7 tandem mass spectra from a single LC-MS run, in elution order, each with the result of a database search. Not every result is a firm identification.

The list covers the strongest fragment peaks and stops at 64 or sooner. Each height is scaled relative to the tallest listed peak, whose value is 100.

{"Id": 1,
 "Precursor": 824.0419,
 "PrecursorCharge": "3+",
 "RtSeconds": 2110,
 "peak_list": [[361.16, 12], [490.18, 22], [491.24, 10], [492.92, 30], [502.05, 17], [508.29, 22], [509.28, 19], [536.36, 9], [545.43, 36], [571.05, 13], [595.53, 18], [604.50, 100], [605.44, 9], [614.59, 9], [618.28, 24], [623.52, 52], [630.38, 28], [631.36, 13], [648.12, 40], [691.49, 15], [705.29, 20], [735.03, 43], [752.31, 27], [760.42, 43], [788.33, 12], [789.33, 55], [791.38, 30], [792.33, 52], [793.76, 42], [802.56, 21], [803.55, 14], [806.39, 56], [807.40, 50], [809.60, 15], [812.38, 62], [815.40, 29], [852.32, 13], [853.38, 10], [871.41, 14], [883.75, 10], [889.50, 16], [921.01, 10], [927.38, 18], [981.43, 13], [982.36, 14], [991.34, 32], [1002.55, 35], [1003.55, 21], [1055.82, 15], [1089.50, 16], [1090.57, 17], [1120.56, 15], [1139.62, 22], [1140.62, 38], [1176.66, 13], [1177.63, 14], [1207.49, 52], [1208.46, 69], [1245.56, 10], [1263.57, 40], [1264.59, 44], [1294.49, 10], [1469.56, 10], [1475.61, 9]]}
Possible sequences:
1. (tmt)-TDLAN(deam)GSLSSSPEEM(ox)SGAEEGR, probability 0.90
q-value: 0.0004
Peak assignments: 604.50 is y11++; 623.52 is b11-H2O++; 1207.49 is y11; 735.03 is y14++; 1263.57 is b11; 648.12 is y12++; 545.43 is b9++; 1002.55 is b8; 991.34 is b18++; 791.38 is y15++; 630.38 is b4; 618.28 is y6; 1139.62 is b21-H2O++; 490.18 is y4; 802.56 is b6; 1003.55 is b8 13C; 705.29 is y7; 927.38 is b16++; 1089.50 is b9; 889.50 is b7; 691.49 is y13++; 1055.82 is b19++; 871.41 is b7-H2O; 803.55 is b6 13C; 631.36 is b4 13C; 852.32 is y8; 1176.66 is b10; 981.43 is y9; 361.16 is y3; 883.75 is b15++; 921.01 is y18++; 1294.49 is y12

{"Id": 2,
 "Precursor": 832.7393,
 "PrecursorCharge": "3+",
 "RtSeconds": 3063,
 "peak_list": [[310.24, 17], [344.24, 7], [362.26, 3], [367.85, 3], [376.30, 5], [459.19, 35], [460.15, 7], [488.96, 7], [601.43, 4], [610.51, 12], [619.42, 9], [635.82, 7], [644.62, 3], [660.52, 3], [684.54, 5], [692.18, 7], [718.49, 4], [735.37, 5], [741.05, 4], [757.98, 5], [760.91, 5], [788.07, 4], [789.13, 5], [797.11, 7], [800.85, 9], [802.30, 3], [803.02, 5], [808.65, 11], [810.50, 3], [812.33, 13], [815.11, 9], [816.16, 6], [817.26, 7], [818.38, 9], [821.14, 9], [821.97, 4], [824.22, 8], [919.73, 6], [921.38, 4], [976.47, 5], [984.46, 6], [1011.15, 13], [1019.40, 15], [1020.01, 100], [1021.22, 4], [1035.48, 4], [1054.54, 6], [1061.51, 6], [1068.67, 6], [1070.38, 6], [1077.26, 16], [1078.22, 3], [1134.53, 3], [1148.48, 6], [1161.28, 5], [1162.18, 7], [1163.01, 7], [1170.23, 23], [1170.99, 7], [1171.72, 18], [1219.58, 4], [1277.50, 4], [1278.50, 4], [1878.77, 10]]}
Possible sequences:
1. (tmt)-NN(deam)SNTC(cam)NIENELEDSRK(tmt), probability 0.90
Peak assignments: 459.19 is b2; 310.24 is y3++; 1077.26 is y16++; 1019.40 is y15++; 610.51 is y8++; 808.65 is b12-H2O++; 619.42 is y3; 460.15 is b2 13C; 344.24 is b1; 488.96 is y6++; 1148.48 is b8; 376.30 is y1; 976.47 is y6; 760.91 is b11++; 1035.48 is b7; 1277.50 is b9; 718.49 is y16+++; 1219.58 is y8; 921.38 is b6; 367.85 is y4++; 660.52 is b4

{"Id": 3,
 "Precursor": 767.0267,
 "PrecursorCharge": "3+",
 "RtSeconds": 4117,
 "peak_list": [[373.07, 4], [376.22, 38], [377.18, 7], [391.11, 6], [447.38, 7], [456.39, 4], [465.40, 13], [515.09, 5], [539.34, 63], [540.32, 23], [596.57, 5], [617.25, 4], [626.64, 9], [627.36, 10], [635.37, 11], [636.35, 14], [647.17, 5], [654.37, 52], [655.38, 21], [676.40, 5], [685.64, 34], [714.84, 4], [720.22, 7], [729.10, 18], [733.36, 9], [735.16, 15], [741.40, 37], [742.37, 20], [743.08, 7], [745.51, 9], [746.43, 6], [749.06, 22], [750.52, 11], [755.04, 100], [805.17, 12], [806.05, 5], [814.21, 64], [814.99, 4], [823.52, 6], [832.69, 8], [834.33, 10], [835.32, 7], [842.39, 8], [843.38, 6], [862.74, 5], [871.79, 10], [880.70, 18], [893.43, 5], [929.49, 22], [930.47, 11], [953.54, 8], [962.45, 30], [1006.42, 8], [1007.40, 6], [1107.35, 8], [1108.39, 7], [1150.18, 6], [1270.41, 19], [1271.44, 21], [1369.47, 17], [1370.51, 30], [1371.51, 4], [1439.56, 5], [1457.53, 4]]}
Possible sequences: no reliable match

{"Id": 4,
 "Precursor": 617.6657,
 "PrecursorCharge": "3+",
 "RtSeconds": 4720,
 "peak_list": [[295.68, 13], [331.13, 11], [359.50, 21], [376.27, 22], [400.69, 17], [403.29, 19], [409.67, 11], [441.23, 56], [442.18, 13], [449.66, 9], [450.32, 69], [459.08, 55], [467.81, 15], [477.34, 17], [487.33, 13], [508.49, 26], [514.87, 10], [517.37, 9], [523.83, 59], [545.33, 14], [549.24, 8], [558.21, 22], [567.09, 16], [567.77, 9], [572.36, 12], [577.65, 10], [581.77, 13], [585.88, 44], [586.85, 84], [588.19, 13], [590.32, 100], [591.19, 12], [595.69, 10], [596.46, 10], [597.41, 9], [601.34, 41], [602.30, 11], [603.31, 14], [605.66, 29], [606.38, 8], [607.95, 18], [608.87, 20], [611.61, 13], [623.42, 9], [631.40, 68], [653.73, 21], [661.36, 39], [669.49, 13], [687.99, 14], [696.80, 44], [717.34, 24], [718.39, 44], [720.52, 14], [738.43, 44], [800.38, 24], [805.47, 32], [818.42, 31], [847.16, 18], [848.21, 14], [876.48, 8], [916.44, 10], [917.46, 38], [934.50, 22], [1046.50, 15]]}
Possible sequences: no reliable match

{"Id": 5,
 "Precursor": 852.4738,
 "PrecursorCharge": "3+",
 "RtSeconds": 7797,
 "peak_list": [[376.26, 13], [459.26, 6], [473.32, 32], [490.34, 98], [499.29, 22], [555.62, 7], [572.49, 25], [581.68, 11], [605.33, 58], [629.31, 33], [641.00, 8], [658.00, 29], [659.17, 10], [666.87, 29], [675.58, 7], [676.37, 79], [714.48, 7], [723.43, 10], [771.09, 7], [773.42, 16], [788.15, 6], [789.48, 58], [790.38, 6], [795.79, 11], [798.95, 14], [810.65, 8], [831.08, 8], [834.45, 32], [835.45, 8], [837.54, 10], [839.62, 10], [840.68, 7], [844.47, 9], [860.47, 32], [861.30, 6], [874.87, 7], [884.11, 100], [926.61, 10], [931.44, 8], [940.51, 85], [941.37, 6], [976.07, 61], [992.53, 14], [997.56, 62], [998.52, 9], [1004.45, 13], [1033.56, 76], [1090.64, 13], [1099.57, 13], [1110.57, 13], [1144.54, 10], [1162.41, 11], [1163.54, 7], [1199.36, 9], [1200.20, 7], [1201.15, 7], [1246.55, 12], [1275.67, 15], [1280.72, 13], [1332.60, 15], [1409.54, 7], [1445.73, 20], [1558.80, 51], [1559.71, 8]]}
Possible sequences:
1. (tmt)-QTISNAC(cam)GTIGLIHAIAN(deam)NK(tmt), probability 0.98
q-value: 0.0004
Peak assignments: 884.11 is b15++; 490.34 is y2; 940.51 is b16++; 676.37 is y4; 1033.56 is b18++; 997.56 is y7; 976.07 is b17++; 605.33 is y3; 789.48 is y5; 1558.80 is b13; 629.31 is b10-H2O++; 860.47 is y6; 473.32 is y2-NH3; 666.87 is b11++; 658.00 is b11-H2O++; 572.49 is b3; 499.29 is y7++ or y12+++; 1445.73 is b12; 773.42 is b5; 1275.67 is b10; 1332.60 is b11; 992.53 is y17++; 376.26 is y1; 1099.57 is y19++; 1090.64 is b19++ or y19-H2O++; 1004.45 is b7; 1280.72 is y10; 1110.57 is y8; 1162.41 is b9; 723.43 is b12++; 1144.54 is b9-H2O; 839.62 is b14-H2O++; 844.47 is b6; 998.52 is y7 13C; 931.44 is b16-H2O++; 641.00 is y10++; 1559.71 is b13 13C; 714.48 is b12-H2O++; 874.87 is b15-H2O++; 771.09 is b13-H2O++; 1163.54 is b9 13C; 459.26 is b2; 861.30 is y6 13C; 790.38 is y5 13C

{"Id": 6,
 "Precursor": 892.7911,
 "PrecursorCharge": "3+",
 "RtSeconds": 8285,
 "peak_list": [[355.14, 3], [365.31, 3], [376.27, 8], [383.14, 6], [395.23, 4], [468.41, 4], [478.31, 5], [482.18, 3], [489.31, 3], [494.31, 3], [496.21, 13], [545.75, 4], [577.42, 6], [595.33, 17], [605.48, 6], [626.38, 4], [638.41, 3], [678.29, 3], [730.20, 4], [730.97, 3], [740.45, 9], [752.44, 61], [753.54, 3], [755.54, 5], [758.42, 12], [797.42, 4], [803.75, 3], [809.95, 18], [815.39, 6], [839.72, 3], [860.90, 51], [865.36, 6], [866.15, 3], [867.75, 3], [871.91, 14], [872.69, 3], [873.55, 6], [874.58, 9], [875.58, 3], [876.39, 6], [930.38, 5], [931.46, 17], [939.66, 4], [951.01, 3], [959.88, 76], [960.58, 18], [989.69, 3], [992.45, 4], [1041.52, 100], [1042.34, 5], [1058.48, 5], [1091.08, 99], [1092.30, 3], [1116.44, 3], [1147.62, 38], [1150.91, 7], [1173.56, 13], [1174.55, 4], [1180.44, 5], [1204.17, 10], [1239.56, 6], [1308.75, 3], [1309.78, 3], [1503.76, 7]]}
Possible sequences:
1. TPALIVYGDQDPMGQTSFEHLK(tmt), probability 0.99
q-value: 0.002
Peak assignments: 1041.52 is y16++; 1091.08 is y17++; 959.88 is y15++; 752.44 is y11++; 1147.62 is y18++; 809.95 is y12++; 595.33 is b6; 931.46 is y14++; 496.21 is b5; 1173.56 is b11; 758.42 is b7; 1204.17 is y19++; 740.45 is b7-H2O; 376.27 is y1; 1503.76 is y11; 383.14 is b4; 815.39 is b8; 1239.56 is y20++; 1058.48 is b10; 755.54 is y4; 478.31 is b5-H2O; 930.38 is b9; 626.38 is y3; 797.42 is b8-H2O; 545.75 is y7++; 1174.55 is b11 13C; 989.69 is y6; 489.31 is y2; 638.41 is y9++

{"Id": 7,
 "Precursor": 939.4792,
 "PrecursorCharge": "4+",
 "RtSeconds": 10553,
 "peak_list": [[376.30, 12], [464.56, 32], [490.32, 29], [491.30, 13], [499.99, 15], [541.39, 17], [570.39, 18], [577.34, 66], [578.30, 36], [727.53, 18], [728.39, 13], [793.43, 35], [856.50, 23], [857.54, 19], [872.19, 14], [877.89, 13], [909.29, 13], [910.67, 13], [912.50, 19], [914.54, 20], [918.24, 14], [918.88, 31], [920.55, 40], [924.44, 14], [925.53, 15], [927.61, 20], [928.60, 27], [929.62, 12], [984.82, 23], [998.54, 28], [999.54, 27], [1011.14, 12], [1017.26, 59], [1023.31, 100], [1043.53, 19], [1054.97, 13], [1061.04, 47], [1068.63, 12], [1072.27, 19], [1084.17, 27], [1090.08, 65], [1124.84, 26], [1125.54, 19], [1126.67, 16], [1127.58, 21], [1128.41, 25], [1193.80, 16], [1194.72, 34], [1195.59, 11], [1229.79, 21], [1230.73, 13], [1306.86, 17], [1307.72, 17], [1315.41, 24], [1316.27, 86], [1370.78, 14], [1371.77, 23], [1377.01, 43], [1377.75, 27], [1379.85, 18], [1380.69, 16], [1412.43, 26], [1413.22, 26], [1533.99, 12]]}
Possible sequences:
1. (tmt)-LVVWEAAQNGADEGTELASNTHN(deam)IAQDLSNK(tmt), probability 0.30
2. (tmt)-LVVWEAAQNGADEGTELASN(deam)THNIAQDLSNK(tmt), probability 0.30
3. (tmt)-LVVWEAAQNGADEGTELASNTHNIAQDLSN(deam)K(tmt), probability 0.20
4. (tmt)-LVVWEAAQNGADEGTELASNTHNIAQ(deam)DLSNK(tmt), probability 0.05
The doubt is over which residue is modified.
Peak assignments, taking the likeliest candidate: 577.34 is y3; 464.56 is b6++; 490.32 is y2; 998.54 is b7; 928.60 is y15++; 1315.41 is y23++; 856.50 is b5; 1229.79 is y21++; 927.61 is b6; 1072.27 is y18++ or y28+++; 1043.53 is y17++; 727.53 is b4; 541.39 is b3; 1193.80 is b21++; 872.19 is y14++; 491.30 is y2 13C; 376.30 is y1

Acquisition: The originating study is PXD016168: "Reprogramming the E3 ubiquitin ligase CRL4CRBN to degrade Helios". The biological material was derived from Homo sapiens. Sample conditions: run type: fraction series; strain: Jurkat; material: cells; health: T-cell acute lymphoblastic leukemia cell line; time: 4 hours; tmt channels: vehicle (DMSO) x3, ALV1 1 µM, ALV2 1 µM; fraction: 4. The sample was digested using trypsin. Spectra were recorded on Orbitrap Fusion Lumos using CID fragmentation. MS2 resolution: low (0.5 m/z tolerance).